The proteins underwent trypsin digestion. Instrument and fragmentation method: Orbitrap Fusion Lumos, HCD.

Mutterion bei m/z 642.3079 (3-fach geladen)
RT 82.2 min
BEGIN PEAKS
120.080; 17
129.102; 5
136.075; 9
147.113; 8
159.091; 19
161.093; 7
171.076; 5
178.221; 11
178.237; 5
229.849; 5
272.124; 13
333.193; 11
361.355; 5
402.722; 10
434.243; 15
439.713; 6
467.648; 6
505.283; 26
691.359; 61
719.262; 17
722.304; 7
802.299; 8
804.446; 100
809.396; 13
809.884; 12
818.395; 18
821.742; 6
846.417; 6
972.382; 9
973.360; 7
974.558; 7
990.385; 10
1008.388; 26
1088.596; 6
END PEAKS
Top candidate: TSTPN(deam)GYDNGIIWATWK, 0.90
Formula: C88H125N21O28
Calculated mass: 1923.9003 Da
Matched intensity: 78%
Observed mass: 1923.902 Da
Residues whose order the peaks leave open: T1-T3, P4-Y7
Peak annotations: {"129.102": "y1-H2O", "136.075": "imm. Y", "147.113": "y1", "159.091": "imm. W", "161.093": "a2", "171.076": "b2-H2O", "272.124": "b3-H2O", "333.193": "y2", "402.722": "y6++", "434.243": "y3", "505.283": "y4", "691.359": "y5", "722.304": "b7", "804.446": "y6", "809.396": "y14-H2O++", "809.884": "y14-NH3++", "818.395": "y14++", "974.558": "y8", "990.385": "b10-H2O", "1008.388": "b10", "1088.596": "y9"}